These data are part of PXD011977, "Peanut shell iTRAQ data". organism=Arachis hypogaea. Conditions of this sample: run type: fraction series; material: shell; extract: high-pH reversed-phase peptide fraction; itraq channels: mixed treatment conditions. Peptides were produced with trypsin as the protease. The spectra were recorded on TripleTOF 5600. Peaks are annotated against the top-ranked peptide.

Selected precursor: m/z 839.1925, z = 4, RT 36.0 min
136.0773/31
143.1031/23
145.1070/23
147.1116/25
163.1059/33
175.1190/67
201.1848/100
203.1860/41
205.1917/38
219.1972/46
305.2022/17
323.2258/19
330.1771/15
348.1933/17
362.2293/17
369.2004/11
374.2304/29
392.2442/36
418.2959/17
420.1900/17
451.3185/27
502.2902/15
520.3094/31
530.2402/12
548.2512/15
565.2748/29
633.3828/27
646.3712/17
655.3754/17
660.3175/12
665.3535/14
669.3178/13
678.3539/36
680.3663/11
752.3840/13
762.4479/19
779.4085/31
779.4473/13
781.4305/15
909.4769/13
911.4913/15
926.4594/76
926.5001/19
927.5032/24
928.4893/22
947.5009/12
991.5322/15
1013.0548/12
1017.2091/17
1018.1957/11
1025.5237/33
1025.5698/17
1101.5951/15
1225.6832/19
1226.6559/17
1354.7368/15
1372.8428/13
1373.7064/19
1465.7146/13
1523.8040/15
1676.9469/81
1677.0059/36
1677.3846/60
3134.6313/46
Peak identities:
y1: 175.1190
y4: 565.2748
y5: 678.3539
y6: 779.4085
y7: 926.4594
y8: 1025.5237
b1: 392.2442
b2: 520.3094
b3: 633.3828
b6 2+: 655.3754
y3-NH3: 420.1900
y4-NH3: 548.2512
y12-H2O: 1465.7146
b2-H2O: 502.2902
b6-H2O 2+: 646.3712
internal VFT: 348.1933
First choice: (itraq8)-SQLEK(itraq8)DEK(itraq8)EESLVFTLQFDR [confident]
Molecular formula: C128[13C]21H241N36[15N]3O47
Calculated mass: 3352.8283 Da
Mass error: -26.0 ppm
Matched intensity: 29%
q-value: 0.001
Neutral mass: 3352.741 Da